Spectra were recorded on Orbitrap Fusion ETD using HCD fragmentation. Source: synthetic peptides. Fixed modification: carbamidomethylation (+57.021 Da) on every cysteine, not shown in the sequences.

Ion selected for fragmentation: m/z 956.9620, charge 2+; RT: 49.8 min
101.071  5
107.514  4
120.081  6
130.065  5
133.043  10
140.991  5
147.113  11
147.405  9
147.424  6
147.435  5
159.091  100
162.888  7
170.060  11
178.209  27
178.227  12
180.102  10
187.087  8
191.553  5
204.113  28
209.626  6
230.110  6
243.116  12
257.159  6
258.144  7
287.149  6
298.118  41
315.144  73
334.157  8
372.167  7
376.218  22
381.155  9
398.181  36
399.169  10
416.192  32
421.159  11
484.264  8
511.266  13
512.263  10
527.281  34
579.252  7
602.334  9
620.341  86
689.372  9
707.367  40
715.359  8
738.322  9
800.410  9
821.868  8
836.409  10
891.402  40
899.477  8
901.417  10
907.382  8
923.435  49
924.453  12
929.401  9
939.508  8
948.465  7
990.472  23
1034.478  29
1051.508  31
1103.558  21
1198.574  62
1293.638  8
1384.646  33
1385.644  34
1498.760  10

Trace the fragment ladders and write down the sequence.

The precursor appears at m/z 956.9620 with charge 2+; its neutral mass is 1911.909 Da.

y series, C-terminal residue first, counted from water plus a proton (19.018):
y1 147.113: +128.095 = K
y3 376.218: +229.105 = a gap consistent with Q + T
y5 620.341: +244.123 = a gap consistent with F + P, or L/I + M
y6 707.367: +87.026 = S
y7 836.409: +129.042 = E
y8 923.435: +87.026 = S
y9 1051.508: +128.073 = Q
y10 1198.574: +147.066 = F
y11 1384.646: +186.072 = W
End of the y ladder to MH+: 528.27 = a gap of unknown composition

b ladder, read from the N-terminal end, beginning with a proton (1.007):
b2 315.144: +314.137 = a gap consistent with Q + W
b3 416.192: +101.048 = T
b5 715.359: +299.167 = a gap consistent with L/I + W
b7 990.472: +275.113 = a gap consistent with F + Q, or K + M(+15.99), or M(+15.99) + Q

Joining the ladders at b 416.192 and y 1384.646: 113.09 = L/I

Combined: <314.137>TLWFQSES<244.123><229.105>K. These steps give only the mass of each gap. L is written for L/I.

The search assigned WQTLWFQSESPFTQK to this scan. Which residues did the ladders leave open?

The gap of 314.137 is WQ, calculated 314.138.
The gap of 244.123 is PF, calculated 244.121.
The gap of 229.105 is TQ, calculated 229.106.
The whole peptide comes to 1911.916 Da, against 1911.909 measured.

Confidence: 99%
Assignments: {"immonium Q": 101.071, "immonium F": 120.081, "y1": 147.113, "immonium W": 159.091, "internal QT": 230.110, "y2-H2O": 257.159, "y2-NH3": 258.144, "a2": 287.149, "b2-NH3": 298.118, "b2": 315.144, "internal WF": 334.157, "y3": 376.218, "b3-H2O": 398.181, "b3-NH3": 399.169, "b3": 416.192, "b4-H2O": 511.266, "y5-H2O": 602.334, "y5": 620.341, "y6-H2O": 689.372, "y6": 707.367, "b5": 715.359, "y7": 836.409, "y8": 923.435, "y8 isotope": 924.453, "prec-NH3++": 948.465, "b7": 990.472, "y9-NH3": 1034.478, "y9": 1051.508, "y10": 1198.574, "y11": 1384.646, "y11 isotope": 1385.644}